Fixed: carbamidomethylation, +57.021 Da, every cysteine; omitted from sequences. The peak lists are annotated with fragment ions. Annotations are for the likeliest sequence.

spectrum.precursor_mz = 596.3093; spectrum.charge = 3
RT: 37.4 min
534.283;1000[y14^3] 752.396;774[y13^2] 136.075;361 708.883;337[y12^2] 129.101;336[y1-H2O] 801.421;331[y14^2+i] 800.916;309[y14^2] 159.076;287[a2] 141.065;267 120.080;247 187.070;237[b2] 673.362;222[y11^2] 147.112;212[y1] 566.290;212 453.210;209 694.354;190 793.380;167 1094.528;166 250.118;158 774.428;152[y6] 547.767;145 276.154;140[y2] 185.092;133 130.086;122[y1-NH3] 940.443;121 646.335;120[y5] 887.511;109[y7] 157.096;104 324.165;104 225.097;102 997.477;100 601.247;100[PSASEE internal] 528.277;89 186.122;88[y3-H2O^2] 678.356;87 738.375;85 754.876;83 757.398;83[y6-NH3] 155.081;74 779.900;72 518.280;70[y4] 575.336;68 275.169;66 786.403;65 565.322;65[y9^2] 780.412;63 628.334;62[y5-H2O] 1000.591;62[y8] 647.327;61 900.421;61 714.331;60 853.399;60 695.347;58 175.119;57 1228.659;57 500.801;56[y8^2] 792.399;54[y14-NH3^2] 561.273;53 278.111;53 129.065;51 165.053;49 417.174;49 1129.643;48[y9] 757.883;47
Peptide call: ADPSASEELLKQEIEK
Certainty: 0.99
Elemental formula: C76H127N19O30 | Protein's organism: Caenorhabditis elegans | Precursor neutral mass: 1785.906 Da | Residues the ladder does not order: A1-D2, S6-E7, E13-I14

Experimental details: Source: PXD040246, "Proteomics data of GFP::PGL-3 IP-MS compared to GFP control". This sample is of Caenorhabditis elegans origin. Sample conditions: material: embryos; treatment: heat stress (26 °C); extract: GFP-Trap immunoprecipitation. Peptides were generated by digestion with trypsin. Instrument used: Orbitrap Exploris 480. Fragmentation used: HCD.